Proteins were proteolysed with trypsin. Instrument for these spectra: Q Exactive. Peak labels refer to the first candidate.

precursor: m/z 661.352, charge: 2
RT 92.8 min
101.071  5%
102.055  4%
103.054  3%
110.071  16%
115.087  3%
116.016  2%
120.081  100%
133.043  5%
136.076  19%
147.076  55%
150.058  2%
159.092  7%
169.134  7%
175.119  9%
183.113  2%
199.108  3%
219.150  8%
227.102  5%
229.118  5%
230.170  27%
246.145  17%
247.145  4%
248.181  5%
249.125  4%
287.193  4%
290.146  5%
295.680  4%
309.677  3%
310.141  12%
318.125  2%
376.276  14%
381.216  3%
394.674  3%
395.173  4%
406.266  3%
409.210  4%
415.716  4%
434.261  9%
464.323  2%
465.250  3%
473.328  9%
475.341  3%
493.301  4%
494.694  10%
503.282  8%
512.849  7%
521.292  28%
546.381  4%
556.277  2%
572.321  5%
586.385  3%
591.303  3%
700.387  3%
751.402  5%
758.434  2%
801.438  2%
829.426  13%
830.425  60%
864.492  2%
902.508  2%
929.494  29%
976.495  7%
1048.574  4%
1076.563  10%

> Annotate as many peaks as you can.
147.076 is y1, 246.145 is y2, 287.193 is b1, 434.261 is b2, 521.292 is b3, 830.425 is b6, 929.494 is b7, 1076.563 is b8, 229.118 is y2-NH3, 503.282 is b3-H2O, 406.266 is a2, 493.301 is a3, 1048.574 is a8, 219.150 is int VF-CO, 247.145 is int VF, 310.141 is int PPD, 409.210 is int PPDV, 556.277 is int PPDVF, 101.071 is imm(Q), 120.081 is imm(F), 230.170 is tag ion

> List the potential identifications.
1. (tmt)-GFSPPDVFVQ (prob. 0.99)

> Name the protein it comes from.
Ig-like domain-containing protein (A0A8C0Q5S7), residues 333 to 342 (other genes whose proteins hold it: 2).